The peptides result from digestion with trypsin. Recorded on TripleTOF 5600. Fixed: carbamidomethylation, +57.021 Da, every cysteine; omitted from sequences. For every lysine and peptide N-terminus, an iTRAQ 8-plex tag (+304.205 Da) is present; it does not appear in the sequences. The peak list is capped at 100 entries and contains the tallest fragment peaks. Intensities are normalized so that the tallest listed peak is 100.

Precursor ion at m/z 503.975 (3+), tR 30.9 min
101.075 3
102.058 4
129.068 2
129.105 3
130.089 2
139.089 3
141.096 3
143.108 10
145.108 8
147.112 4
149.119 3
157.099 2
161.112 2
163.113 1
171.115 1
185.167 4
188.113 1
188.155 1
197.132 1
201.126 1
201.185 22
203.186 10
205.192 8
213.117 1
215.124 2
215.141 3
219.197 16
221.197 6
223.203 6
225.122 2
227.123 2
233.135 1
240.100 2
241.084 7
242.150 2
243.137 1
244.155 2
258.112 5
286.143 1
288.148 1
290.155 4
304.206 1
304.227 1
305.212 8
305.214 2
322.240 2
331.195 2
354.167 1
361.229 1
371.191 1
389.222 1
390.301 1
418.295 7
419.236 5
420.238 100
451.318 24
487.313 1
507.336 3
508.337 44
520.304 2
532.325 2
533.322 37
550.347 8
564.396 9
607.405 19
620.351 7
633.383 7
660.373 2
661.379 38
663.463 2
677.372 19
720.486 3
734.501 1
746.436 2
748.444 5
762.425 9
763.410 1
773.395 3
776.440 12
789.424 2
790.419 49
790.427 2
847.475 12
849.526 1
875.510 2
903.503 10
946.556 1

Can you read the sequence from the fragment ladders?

Precursor: m/z 503.975; charge: 3+; neutral mass: 1508.903 Da.

The y series goes from the C-terminus, and its starting value is water plus a proton (19.018):
y1 451.318: +432.300 = K(+304.21)
y2 508.337: +57.019 = G
y3 607.405: +99.068 = V
y4 720.486: +113.081 = L/I
y5 849.526: +129.040 = E
Last y -> MH+ (whole peptide): 660.38 = a gap, not read here

b fragments, read from the N-terminus, starting with one proton (1.007):
b1 420.238: +419.231 = D with the terminal +304.21
b2 533.322: +113.084 = L/I
b3 661.379: +128.057 = Q
b4 790.427: +129.048 = E
b5 903.503: +113.076 = L/I
From the last b ion to the whole peptide (MH+, less water): 588.40 = a gap that could be K(+304.21) + R

The assignment is DIQELVGK, and calculation gives its mass as 1508.902 Da. These steps cannot tell L from I.

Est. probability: 99%
Fragment assignments: 242.150 = internal-IQ; 304.206 = y3(2+); 305.212 = whole tag; 371.191 = internal-IQE; 420.238 = b1; 451.318 = y1; 508.337 = y2; 533.322 = b2; 607.405 = y3; 633.383 = a3; 661.379 = b3; 720.486 = y4; 762.425 = a4; 773.395 = b4-NH3; 790.427 = b4; 849.526 = y5; 875.510 = a5; 903.503 = b5